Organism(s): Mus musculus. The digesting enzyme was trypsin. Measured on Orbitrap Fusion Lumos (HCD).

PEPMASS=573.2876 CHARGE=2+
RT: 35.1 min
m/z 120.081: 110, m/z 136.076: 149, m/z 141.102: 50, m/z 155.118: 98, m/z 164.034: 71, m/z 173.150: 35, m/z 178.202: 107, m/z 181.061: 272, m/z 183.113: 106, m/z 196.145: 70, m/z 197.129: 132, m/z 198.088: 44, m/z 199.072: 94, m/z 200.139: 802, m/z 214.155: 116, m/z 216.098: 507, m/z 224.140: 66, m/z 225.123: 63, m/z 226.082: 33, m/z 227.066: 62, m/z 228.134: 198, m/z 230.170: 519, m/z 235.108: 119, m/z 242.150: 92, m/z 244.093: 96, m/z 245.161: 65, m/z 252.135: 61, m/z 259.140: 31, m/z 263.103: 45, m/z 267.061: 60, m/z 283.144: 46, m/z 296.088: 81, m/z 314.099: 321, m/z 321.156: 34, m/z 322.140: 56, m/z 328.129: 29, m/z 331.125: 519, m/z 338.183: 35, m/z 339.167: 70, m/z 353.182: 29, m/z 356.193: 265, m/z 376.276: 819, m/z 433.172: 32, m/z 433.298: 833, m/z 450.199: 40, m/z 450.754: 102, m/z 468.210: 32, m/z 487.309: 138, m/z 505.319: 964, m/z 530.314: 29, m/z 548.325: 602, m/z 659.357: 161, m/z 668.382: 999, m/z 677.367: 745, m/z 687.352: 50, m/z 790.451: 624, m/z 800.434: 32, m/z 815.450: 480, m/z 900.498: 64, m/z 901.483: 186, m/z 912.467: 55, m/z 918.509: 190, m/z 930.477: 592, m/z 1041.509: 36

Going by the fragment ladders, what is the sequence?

Precursor: m/z 573.2876; charge: 2+; neutral mass: 1144.561 Da.

y ions read from the C-terminal end; the starting point is water plus a proton (19.018):
y1 376.276: +357.258 = K(+229.16)
y2 505.319: +129.043 = E
y3 668.382: +163.063 = Y
y4 815.450: +147.068 = F
y5 930.477: +115.027 = D
Remaining mass between the last y ion and MH+: 215.09 = a gap that may be N + T, or Q + S (this step gives no order)

b ions in order from the N-terminus, measured from a proton (1.007):
b2 216.098: +215.091 = a gap that may be N + T, or Q + S (this step gives no order)
b3 331.125: +115.027 = D

What the steps support is <gap 215.091>DFYEK[+229.1629]; they leave the rest open.

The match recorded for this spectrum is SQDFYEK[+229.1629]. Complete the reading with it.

- SQ: calculated 215.091, observed 215.091
The whole peptide comes to 1144.560 Da, against 1144.561 measured.

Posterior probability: 99%
Marked peaks:
120.08 immonium F
136.08 immonium Y
198.09 b2-H2O
199.07 b2-NH3
216.10 b2
230.17 cleaved tag
235.11 int. DF-CO
244.09 int. QD
263.10 int. DF
314.10 b3-NH3
331.13 b3
376.28 y1
487.31 y2-H2O
505.32 y2
668.38 y3
815.45 y4
912.47 y5-H2O
930.48 y5
1041.51 y6-NH3